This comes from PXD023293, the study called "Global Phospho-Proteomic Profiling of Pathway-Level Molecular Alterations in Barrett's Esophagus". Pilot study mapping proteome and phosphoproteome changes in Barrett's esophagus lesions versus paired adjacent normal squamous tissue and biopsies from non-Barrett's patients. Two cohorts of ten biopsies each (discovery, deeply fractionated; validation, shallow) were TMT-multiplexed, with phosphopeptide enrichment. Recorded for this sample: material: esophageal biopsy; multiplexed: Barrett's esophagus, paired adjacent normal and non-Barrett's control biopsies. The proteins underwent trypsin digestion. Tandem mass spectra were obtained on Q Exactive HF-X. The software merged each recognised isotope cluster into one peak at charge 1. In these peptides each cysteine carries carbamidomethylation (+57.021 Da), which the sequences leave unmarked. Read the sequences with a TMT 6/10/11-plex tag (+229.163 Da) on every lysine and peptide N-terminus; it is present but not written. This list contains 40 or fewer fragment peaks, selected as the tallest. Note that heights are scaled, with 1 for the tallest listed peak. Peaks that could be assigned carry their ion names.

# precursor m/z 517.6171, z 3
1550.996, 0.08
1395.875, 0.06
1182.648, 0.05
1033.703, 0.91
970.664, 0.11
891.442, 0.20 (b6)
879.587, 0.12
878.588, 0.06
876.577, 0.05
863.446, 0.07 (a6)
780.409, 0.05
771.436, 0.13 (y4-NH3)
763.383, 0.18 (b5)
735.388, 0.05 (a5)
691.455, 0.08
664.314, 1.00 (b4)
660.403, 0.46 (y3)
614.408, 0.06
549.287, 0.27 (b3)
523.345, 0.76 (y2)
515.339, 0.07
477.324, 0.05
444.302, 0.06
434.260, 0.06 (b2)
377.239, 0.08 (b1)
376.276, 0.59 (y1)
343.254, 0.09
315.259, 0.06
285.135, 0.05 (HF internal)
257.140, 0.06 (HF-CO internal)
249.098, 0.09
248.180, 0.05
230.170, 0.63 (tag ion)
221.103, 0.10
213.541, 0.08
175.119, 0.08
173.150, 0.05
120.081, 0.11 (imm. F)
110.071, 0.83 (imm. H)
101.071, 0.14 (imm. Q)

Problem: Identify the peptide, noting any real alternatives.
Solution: {"FGN(+0.98)DVQHFK": "99%"}

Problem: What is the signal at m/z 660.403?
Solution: m/z 660.403 represents y3, namely the last 3 residues (HFK), charge 1+.

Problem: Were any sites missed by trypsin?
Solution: Zero missed sites.

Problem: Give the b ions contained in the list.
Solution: b1, b2, b3, b4, b5 and b6.